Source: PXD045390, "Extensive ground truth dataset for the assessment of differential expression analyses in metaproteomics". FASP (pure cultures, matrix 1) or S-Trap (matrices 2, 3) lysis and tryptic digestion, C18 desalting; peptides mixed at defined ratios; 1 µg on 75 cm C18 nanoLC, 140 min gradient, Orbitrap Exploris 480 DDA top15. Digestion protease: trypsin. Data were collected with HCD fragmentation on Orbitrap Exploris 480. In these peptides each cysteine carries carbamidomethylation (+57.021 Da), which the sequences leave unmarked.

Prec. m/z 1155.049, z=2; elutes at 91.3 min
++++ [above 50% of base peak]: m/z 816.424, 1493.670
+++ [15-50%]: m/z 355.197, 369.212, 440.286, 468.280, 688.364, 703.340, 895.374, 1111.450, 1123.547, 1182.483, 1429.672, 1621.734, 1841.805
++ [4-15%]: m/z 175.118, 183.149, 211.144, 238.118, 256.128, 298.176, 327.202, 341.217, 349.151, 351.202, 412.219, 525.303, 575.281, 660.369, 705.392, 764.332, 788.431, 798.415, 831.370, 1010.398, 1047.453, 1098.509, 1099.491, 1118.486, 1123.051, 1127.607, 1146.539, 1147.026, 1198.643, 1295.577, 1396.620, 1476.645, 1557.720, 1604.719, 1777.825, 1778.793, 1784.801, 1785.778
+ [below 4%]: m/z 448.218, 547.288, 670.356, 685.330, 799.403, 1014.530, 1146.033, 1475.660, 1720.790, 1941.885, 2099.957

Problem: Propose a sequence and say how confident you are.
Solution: IPSAVGYQPTLATDMGQM(+15.99)QER
Reliability: near certain

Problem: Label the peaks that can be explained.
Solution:
175.118	y1
764.332	y6
895.374	y7
1010.398	y8
1111.450	y9
1182.483	y10
1295.577	y11
1396.620	y12
1493.670	y13
1621.734	y14
1784.801	y15
1841.805	y16
1098.509	y20^2
211.144	b2
298.176	b3
369.212	b4
468.280	b5
525.303	b6
688.364	b7
816.424	b8
1014.530	b10
1127.607	b11
1198.643	b12
831.370	y7-CH4SO
1047.453	y9-CH4SO
1118.486	y10-CH4SO
1429.672	y13-CH4SO
1475.660	y13-H2O
1476.645	y13-NH3
1557.720	y14-CH4SO
1720.790	y15-CH4SO
1777.825	y16-CH4SO
351.202	b4-H2O
670.356	b7-H2O
798.415	b8-H2O
799.403	b8-NH3
183.149	a2
341.217	a4
440.286	a5
660.369	a7
788.431	a8
1123.051	precursor-CH4SO^2
1146.033	precursor-H2O^2
1146.539	precursor-NH3^2
238.118	internal-PSA-H2O
256.128	internal-PSA
349.151	internal-GYQ
355.197	internal-PSAV
412.219	internal-PSAVG
448.218	internal-VGYQ
575.281	internal-PSAVGY
1123.547	precursor-CH4SO^2 iso1

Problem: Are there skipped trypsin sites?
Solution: No, none.